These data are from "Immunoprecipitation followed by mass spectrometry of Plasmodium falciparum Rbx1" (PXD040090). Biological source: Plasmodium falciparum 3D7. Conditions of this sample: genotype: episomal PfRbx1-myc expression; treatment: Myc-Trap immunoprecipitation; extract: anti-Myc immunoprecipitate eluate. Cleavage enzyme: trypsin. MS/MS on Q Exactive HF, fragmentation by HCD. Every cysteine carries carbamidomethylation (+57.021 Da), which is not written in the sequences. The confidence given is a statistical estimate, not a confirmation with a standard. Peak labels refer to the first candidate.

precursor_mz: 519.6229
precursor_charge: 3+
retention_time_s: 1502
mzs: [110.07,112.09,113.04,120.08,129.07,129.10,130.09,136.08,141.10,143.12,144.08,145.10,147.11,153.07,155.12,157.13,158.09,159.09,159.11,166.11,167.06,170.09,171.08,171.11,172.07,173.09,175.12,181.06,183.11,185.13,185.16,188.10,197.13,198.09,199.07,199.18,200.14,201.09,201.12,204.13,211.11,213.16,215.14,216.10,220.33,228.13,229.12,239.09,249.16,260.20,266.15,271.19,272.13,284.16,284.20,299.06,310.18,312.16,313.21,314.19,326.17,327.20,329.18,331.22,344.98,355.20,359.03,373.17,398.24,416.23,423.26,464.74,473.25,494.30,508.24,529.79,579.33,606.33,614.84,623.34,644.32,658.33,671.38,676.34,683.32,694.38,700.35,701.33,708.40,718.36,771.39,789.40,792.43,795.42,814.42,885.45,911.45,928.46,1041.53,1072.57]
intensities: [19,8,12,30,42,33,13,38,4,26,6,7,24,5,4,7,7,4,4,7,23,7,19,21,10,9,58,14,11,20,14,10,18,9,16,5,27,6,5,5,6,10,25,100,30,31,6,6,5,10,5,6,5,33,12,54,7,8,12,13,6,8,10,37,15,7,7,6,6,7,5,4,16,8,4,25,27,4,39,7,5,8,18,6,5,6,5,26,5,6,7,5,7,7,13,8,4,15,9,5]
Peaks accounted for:
175.12 y1
331.22 y2
166.11 y2++
718.36 y6
416.23 y7++
473.25 y8++
529.79 y9++
579.33 y10++
614.84 y11++
671.38 y12++
216.10 b2
329.18 b3
158.09 y1-NH3
313.21 y2-H2O
314.19 y2-NH3
644.32 y5-NH3
700.35 y6-H2O
701.33 y6-NH3
814.42 y7-NH3
928.46 y8-NH3
464.74 y8-NH3++
1041.53 y9-NH3
606.33 y11-NH3++
198.09 b2-H2O
199.07 b2-NH3
312.16 b3-NH3
188.10 a2
284.20 int. IAV
327.20 int. VLN
398.24 int. NIAV
112.09 R-NH3 immonium
Interpretation: TNIAVLNLGTNDRR (near certain)
Modified residues: none; Chemical formula: C64H113N23O22; Theoretical neutral mass: 1555.8431 Da; Precursor mass error: +2.4 ppm; Share of listed intensity explained: 38%; Cleavages seen: 9 of 13; Organism: Plasmodium falciparum; Measured neutral mass: 1555.847 Da; Residues the ladder does not order: T1-N2, G9-D12